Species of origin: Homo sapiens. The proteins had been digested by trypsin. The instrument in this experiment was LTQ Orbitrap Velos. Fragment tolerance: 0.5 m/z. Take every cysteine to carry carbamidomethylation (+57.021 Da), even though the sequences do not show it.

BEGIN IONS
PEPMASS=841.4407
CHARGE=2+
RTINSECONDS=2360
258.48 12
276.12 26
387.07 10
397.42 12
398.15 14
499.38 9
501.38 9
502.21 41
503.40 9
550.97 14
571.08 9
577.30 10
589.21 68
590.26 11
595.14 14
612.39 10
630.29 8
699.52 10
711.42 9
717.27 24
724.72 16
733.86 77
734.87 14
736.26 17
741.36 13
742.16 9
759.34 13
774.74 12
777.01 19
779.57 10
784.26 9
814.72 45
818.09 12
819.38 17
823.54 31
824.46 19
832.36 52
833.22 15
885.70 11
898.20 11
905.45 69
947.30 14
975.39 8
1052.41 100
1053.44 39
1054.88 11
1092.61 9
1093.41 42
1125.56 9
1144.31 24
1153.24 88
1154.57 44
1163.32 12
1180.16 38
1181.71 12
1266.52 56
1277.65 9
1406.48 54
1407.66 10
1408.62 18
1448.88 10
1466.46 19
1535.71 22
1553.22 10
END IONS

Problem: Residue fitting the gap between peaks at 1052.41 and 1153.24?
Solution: Gap: 100.83 | Match: threonine (T) | Residue mass: 101.05

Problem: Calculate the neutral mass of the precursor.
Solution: Multiplying (m/z − 1.00728) by 2 gives a neutral mass of 1680.867 Da.

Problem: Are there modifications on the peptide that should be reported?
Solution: No modifications to list.

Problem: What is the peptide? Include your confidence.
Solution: SQSLLTFSTKSPEEK
Reliability: very strong, 99%

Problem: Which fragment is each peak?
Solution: 276.12 -> y2; 387.07 -> y3-H2O; 398.15 -> b4-H2O; 502.21 -> y4; 503.40 -> y4+i; 571.08 -> y5-H2O; 577.30 -> y10²⁺; 589.21 -> y5; 590.26 -> y5+i; 612.39 -> b6-H2O; 630.29 -> b6; 717.27 -> y6; 733.86 -> y13²⁺; 759.34 -> b7-H2O; 818.09 -> y7; 832.36 -> precursor-H2O²⁺; 905.45 -> y8; 947.30 -> b9-H2O; 1052.41 -> y9; 1053.44 -> y9+i; 1093.41 -> b10; 1153.24 -> y10; 1266.52 -> y11; 1277.65 -> b12; 1406.48 -> b13; 1407.66 -> b13+i; 1466.46 -> y13; 1535.71 -> b14